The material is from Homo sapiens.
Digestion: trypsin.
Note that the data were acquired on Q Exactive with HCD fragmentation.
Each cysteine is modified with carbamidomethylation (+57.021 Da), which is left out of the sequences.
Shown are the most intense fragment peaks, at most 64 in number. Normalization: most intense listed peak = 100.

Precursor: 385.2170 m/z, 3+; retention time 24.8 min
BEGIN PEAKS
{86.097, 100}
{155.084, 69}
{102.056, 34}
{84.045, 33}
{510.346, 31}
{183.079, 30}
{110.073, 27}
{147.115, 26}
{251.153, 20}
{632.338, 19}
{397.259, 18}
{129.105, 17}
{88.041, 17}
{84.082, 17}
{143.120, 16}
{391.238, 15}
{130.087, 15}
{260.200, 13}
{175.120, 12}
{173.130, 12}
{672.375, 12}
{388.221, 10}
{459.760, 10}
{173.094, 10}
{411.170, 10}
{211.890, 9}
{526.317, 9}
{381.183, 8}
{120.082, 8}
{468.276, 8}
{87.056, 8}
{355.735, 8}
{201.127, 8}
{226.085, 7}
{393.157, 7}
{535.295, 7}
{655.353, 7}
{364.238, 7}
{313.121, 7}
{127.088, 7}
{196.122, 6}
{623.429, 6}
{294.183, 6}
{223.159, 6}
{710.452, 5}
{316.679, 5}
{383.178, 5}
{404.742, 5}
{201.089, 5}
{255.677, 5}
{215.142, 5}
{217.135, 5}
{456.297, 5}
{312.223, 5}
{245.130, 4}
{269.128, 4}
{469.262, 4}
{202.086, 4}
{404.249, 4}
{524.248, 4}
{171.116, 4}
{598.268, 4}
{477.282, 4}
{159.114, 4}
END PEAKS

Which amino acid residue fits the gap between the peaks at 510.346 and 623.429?
The two peaks differ by 113.083; this matches leucine or isoleucine (L/I), residue mass 113.084.

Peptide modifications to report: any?
None to report.

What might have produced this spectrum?
EAENSLLHLK (99%)

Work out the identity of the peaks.
y1 147.115, y2 260.200, y3 397.259, y4 510.346, y4^2 255.677, y5 623.429, y5^2 312.223, y6^2 355.735, y8^2 477.282, b2 201.089, y1-H2O 129.105, y1-NH3 130.087, y7-NH3^2 404.249, y8-H2O^2 468.276, b2-H2O 183.079, a1 102.056, a2 173.094, int. SL-CO 173.130, int. SL 201.127, int. NS 202.086, int. LH-CO 223.159, int. LH 251.153, int. LLH 364.238, imm. E-H2O 84.045, imm. K-NH3 84.082, imm. L/I 86.097, imm. N 87.056, imm. H 110.073